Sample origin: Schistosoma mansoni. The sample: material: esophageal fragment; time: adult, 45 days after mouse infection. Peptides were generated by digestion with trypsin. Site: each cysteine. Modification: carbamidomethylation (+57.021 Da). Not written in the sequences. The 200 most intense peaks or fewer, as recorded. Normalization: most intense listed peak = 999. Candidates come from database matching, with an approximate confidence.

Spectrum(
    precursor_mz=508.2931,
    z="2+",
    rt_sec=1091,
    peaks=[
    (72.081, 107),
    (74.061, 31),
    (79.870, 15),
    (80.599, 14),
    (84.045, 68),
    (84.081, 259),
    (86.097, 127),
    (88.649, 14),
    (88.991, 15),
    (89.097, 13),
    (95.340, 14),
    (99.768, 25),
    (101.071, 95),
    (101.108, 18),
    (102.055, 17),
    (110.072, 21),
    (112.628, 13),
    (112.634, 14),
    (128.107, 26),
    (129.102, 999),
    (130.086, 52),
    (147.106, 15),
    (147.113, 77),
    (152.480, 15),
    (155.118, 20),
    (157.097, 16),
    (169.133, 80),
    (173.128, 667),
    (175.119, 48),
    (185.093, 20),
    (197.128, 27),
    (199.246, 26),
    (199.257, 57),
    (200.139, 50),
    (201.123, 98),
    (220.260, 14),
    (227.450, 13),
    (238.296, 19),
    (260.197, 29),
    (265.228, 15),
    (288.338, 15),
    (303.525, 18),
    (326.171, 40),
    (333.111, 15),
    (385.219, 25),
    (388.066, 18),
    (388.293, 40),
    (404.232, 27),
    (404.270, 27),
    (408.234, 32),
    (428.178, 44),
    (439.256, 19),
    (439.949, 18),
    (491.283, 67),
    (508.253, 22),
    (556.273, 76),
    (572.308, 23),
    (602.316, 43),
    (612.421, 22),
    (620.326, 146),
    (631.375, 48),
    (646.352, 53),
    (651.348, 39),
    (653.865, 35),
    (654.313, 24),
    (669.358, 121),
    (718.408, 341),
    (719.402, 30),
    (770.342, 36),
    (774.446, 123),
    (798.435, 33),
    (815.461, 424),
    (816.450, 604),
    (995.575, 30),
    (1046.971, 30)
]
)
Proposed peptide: TVPSQDKLK [firm]
Modifications: none | Elemental formula: C44H78N12O15 | Share of listed intensity explained: 63% | Backbone bonds with an ion: 6 of 8 | Residues whose order the peaks leave open: T1-V2, Q5-D6
Labelled peaks: 72.08 -> imm(V); 74.06 -> a1; 84.05 -> imm(Q-NH3); 84.08 -> imm(K-NH3); 86.10 -> imm(L/I); 101.07 -> imm(Q); 101.11 -> imm(K); 129.10 -> y1-H2O; 130.09 -> y1-NH3; 147.11 -> y1; 173.13 -> a2; 201.12 -> b2; 260.20 -> y2; 388.29 -> y3; 408.23 -> y7 2+; 428.18 -> PSQD internal; 556.27 -> PSQDK internal; 631.38 -> y5; 669.36 -> PSQDKL internal; 718.41 -> y6; 798.44 -> y7-NH3; 815.46 -> y7